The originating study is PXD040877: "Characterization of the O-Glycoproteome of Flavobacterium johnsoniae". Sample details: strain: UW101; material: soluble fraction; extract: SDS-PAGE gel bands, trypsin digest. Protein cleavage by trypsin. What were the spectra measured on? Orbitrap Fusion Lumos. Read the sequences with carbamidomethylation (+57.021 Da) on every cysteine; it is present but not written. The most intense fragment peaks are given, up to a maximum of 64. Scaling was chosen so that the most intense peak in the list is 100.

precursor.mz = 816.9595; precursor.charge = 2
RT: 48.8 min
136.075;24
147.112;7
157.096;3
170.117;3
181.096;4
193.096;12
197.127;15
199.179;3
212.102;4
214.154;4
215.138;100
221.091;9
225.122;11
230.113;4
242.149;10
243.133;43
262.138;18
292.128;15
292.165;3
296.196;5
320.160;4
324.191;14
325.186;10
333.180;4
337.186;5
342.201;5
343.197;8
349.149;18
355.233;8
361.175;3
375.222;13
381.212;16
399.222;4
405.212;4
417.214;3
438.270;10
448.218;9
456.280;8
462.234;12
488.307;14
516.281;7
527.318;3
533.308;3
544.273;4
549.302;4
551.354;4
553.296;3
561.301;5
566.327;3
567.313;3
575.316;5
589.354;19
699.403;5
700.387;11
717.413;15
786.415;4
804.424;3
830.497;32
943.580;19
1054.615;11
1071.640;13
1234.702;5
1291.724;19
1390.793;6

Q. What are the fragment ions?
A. 215.138 = a2, 243.133 = b2, 830.497 = y7, 136.075 = Imm-Y, 1291.724 = y11, 589.354 = y5, 943.580 = y8, 262.138 = y2, 349.149 = GYQ internal, 381.212 = b4-H2O, 717.413 = y6, 292.128 = YQ internal, 324.191 = b3-H2O, 488.307 = y4, 1071.640 = y9, 375.222 = y3, 193.096 = GY-CO internal, 462.234 = GYQI internal, 1054.615 = y9-NH3, 700.387 = y6-NH3, 225.122 = b2-H2O, 242.149 = QI internal, 325.186 = IQT-H2O internal, 221.091 = GY internal, 448.218 = VGYQ internal, 343.197 = IQT internal, 355.233 = QII internal, 456.280 = IIQT internal, 147.112 = y1, 1390.793 = y12, 699.403 = y6-H2O, 1234.702 = y10, 342.201 = b3, 405.212 = YQI internal, 320.160 = VGY internal, 230.113 = QT internal, 544.273 = b5-H2O, 212.102 = QT-H2O internal, 214.154 = QI-CO internal, 399.222 = b4, 157.096 = VG internal, 527.318 = y9-H2O++

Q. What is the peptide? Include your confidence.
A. EIVGYQIIQTLLDK - 99%

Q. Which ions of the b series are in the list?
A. b2, b3 and b4.